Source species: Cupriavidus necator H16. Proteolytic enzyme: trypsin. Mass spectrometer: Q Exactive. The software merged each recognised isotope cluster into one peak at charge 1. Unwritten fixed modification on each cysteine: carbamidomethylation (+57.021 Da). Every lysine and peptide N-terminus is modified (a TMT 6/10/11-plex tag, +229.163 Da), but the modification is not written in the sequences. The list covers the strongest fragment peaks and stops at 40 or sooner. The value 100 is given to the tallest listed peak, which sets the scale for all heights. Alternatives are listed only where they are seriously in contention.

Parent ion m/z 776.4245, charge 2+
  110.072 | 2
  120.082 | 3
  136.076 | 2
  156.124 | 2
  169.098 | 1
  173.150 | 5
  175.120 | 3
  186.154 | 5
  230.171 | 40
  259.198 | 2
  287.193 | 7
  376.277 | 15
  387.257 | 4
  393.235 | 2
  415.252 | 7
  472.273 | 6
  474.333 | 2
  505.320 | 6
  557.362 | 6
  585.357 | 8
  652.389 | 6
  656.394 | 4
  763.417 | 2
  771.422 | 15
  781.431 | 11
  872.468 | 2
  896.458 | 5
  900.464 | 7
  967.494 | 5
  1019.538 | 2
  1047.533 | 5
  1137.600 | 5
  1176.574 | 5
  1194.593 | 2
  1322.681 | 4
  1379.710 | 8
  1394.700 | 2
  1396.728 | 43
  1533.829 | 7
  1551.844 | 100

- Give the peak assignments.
  y1+ +K	376.28
y2+ +E	505.32
y3+ +F	652.39
y4+ +E	781.43
y5+ +D	896.46
y6+ +A	967.49
y8+ +GL	1137.60
b1+ +G	287.19
b2+ +Q	415.25
b3+ +G	472.27
b4+ +L	585.36
b5+ +A	656.39
b6+ +D	771.42
b7+ +E	900.46
b8+ +F	1047.53
b9+ +E	1176.57
y4-H2O+	763.42
a1+	259.20
a2+	387.26
a4+	557.36
a7+	872.47
a8+	1019.54
prec+	1551.84
imm. F	120.08
intact tag	230.17

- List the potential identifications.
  {"GQGLADEFEK": "99%"}

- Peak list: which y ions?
  y1, y2, y3, y4, y5, y6 and y8.

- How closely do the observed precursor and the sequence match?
  Against the calculated m/z of 776.4246, the error is -0.1 ppm.